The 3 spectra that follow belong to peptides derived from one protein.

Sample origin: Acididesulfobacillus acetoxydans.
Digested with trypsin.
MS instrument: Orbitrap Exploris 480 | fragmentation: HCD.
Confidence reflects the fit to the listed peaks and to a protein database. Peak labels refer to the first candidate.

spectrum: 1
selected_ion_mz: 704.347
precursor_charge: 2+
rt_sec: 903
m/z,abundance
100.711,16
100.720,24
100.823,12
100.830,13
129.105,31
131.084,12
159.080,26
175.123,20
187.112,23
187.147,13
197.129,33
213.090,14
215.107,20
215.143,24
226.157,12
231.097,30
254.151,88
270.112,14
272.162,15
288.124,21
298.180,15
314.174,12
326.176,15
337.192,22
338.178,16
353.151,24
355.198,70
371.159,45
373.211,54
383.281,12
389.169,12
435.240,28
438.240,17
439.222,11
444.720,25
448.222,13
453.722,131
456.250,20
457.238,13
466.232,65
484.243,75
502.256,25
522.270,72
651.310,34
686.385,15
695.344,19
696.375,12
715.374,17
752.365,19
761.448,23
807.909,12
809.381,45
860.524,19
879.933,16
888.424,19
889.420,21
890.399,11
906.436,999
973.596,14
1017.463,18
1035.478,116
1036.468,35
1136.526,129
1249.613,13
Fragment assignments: 175.123 = y_1 +R, 435.240 = y_3 +PY, 522.270 = y_4 +S, 651.310 = y_5 +E, 752.365 = y_6 +T, 809.381 = y_7 +G, 906.436 = y_8 +P, 453.722 = y_8++, 1035.478 = y_9 +E, 1136.526 = y_10 +T, 1249.613 = y_11 +L, 159.080 = b_2 +GT, 272.162 = b_3 +L, 373.211 = b_4 +T, 502.256 = b_5 +E, 888.424 = y_8-H2O, 889.420 = y_8-NH3, 444.720 = y_8-H2O++, 1017.463 = y_9-H2O, 254.151 = b_3-H2O, 355.198 = b_4-H2O, 484.243 = b_5-H2O, 131.084 = a_2, 695.344 = precursor-H2O++, 213.090 = int(TE-H2O), 231.097 = int(TE)
Peptide call: GTLTEPGTESPYR (confidence 0.99)

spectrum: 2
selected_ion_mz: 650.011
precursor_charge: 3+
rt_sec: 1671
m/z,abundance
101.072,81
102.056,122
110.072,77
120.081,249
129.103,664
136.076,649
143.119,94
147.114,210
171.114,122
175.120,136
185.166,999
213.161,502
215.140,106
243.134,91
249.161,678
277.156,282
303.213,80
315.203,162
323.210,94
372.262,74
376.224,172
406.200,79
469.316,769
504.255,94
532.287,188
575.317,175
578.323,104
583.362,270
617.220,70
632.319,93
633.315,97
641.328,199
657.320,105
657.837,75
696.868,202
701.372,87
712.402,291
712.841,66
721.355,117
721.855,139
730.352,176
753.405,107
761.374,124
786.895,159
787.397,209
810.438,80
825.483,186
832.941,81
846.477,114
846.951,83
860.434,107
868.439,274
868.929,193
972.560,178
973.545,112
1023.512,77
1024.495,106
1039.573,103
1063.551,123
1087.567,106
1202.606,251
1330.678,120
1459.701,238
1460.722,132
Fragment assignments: 147.114 = y_1 +K, 372.262 = y_3 +PK, 469.316 = y_4 +P, 583.362 = y_5 +N, 712.402 = y_6 +E, 825.483 = y_7 +L, 972.560 = y_8 +F, 1087.567 = y_9 +D, 1202.606 = y_10 +D, 1330.678 = y_11 +Q, 1459.701 = y_12 +E, 730.352 = y_12++, 786.895 = y_13++ +I, 868.439 = y_14++ +Y, 213.161 = b_2 +VL, 376.224 = b_3 +Y, 129.103 = y_1-H2O, 657.320 = y_11-NH3++, 721.355 = y_12-H2O++, 721.855 = y_12-NH3++, 185.166 = a_2, 215.140 = int(IE-CO), 243.134 = int(IE), 249.161 = int(LY-CO), 277.156 = int(LY), 323.210 = int(PPK), 406.200 = int(YIE), 101.072 = imm Q, 102.056 = imm E, 120.081 = imm F, 136.076 = imm Y, 787.397 = y_13++ isotope
Peptide call: VLYIEQDDFLENPPKK (confidence 0.99)

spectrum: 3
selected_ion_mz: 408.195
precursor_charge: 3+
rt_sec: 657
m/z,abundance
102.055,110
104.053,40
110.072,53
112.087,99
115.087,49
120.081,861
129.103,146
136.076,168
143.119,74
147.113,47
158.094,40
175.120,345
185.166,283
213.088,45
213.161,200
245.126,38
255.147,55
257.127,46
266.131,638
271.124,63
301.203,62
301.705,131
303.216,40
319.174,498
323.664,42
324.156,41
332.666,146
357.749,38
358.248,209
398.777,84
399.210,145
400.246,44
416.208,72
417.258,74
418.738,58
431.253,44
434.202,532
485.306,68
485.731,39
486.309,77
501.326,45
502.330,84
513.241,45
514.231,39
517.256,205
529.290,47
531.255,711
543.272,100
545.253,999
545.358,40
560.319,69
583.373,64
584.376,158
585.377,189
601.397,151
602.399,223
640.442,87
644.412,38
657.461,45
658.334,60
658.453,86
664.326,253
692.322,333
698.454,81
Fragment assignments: 175.120 = y_1 +R, 319.174 = y_3 +GS, 434.202 = y_4 +D, 531.255 = y_5 +P, 266.131 = y_5++, 416.208 = b_4, 545.253 = b_5 +E, 692.322 = b_6 +F, 158.094 = y_1-NH3, 245.126 = y_2-NH3, 513.241 = y_5-H2O, 514.231 = y_5-NH3, 257.127 = y_5-H2O++, 271.124 = b_2-NH3, 517.256 = a_5, 664.326 = a_6, 213.088 = int(PD), 102.055 = imm E, 104.053 = imm M, 112.087 = imm R-NH3, 120.081 = imm F
Peptide call: MRAGEFPDGSR (confidence 0.99)

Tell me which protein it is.
Glutamine--tRNA ligase (glnS, A0A8S0VX68).

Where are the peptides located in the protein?
GTLTEPGTESPYR (144-156), MRAGEFPDGSR (170-180), VLYIEQDDFLENPPKK (395-410).

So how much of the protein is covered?
The peptides cover 40 of the 573 residues, i.e. 7%.